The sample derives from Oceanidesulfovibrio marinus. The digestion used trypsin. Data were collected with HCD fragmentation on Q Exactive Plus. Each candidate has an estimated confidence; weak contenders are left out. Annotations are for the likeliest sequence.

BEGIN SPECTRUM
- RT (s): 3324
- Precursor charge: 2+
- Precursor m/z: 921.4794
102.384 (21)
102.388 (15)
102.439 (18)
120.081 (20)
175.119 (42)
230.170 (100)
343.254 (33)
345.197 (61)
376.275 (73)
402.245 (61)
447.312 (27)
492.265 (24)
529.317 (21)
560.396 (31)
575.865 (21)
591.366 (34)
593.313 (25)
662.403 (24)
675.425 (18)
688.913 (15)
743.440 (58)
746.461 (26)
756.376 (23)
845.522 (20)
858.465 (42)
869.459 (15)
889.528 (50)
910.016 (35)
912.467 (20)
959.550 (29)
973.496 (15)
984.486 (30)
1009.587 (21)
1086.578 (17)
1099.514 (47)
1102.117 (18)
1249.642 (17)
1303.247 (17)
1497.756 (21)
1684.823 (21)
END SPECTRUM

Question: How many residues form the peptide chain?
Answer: Number of residues: 14.

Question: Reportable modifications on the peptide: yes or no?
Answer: Yes, list a TMT 6/10/11-plex tag on the N-terminus.

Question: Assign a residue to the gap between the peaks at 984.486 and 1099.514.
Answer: gap=115.028; residue=aspartate (D); residue mass=115.027

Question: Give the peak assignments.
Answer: 175.12 (y1 +R) | 402.25 (y4 +GVA) | 743.44 (y7 +IVE) | 858.47 (y8 +D) | 973.50 (y9 +D) | 1086.58 (y10 +I) | 1249.64 (y11 +Y) | 345.20 (b1 +[TMT6plex]-D) | 492.27 (b2 +F) | 593.31 (b3 +T) | 756.38 (b4 +Y) | 869.46 (b5 +I) | 984.49 (b6 +D) | 1099.51 (b7 +D) | 912.47 (parent-H2O(2+)) | 120.08 (Imm-F) | 230.17 (tag ion)

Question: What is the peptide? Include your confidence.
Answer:
* [TMT6plex]-DFTYIDDIVEGVAR | very strong

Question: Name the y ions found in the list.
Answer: y1, y4, y7, y8, y9, y10 and y11.

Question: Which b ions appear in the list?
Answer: b1, b2, b3, b4, b5, b6 and b7.

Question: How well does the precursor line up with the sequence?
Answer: Taking 921.4778 as the calculated m/z, the error equals +1.8 ppm.

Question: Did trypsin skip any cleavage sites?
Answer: None were missed.